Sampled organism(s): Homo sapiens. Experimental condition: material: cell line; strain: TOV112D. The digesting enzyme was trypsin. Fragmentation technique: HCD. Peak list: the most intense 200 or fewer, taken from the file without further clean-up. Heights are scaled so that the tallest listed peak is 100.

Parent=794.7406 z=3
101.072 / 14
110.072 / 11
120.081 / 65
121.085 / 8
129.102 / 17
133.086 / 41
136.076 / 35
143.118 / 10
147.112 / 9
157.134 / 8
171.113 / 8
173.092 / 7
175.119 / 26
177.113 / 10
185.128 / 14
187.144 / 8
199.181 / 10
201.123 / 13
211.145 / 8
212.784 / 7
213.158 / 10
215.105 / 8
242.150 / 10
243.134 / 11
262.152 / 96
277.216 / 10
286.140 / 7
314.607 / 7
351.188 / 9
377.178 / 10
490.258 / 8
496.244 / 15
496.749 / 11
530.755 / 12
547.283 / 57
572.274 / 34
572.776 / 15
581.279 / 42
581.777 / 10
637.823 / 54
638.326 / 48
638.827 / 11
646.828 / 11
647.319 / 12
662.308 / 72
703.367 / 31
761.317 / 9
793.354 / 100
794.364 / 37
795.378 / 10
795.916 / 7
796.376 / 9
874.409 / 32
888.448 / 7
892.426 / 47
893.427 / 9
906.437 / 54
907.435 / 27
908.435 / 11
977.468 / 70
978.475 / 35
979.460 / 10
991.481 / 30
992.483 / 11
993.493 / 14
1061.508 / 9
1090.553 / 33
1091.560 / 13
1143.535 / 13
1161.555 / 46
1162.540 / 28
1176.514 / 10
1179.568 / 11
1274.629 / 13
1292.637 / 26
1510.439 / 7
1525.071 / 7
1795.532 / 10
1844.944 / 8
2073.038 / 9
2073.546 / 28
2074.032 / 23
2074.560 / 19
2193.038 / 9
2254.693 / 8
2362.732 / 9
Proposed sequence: [-17.0265]-QDQIHSSIVSTLLALMDGLDSR
Certainty: 99%
PTMs: cyclisation to pyroglutamate on the N-terminus; Molecular formula: C101H168N28O36S; Theoretical neutral mass: 2381.1897 Da; Mass error: +4.3 ppm; Intensity explained: 62%; From protein: ATPase family AAA domain-containing protein 2 (ATAD2, Q6PL18); Position in protein: 544-565; Organism: Homo sapiens; Order not shown by the fragments: Q1-I8, S10-T11, L15-M16
Fragment annotation: [(175.119, "y1 +R"), (262.152, "y2 +S"), (377.178, "y3 +D"), (490.258, "y4 +L"), (547.283, "y5 +G"), (662.308, "y6 +D"), (906.437, "y8 +LM"), (977.468, "y9 +A"), (1090.553, "y10 +L"), (892.426, "b8"), (991.481, "b9 +V"), (496.244, "b9++"), (1179.568, "b11 +ST"), (1292.637, "b12 +L"), (646.828, "b12++"), (703.367, "b13++ +L"), (761.317, "b7-H2O"), (874.409, "b8-H2O"), (530.755, "b10-H2O++"), (1161.555, "b11-H2O"), (1162.540, "b11-NH3"), (581.279, "b11-H2O++"), (1274.629, "b12-H2O"), (637.823, "b12-H2O++"), (143.118, "internal GL-CO"), (157.134, "internal LA-CO"), (171.113, "internal GL"), (185.128, "internal LA"), (201.123, "internal SI"), (213.158, "internal IV"), (242.150, "internal QI"), (286.140, "internal DGL"), (101.072, "Imm-Q"), (110.072, "Imm-H"), (496.749, "b9++ isotope"), (581.777, "b11-H2O++ isotope"), (638.326, "b12-H2O++ isotope"), (638.827, "b12-H2O++ 2nd isotope"), (893.427, "b8 isotope"), (907.435, "y8 isotope"), (908.435, "y8 2nd isotope"), (978.475, "y9 isotope"), (992.483, "b9 isotope"), (1091.560, "y10 isotope")]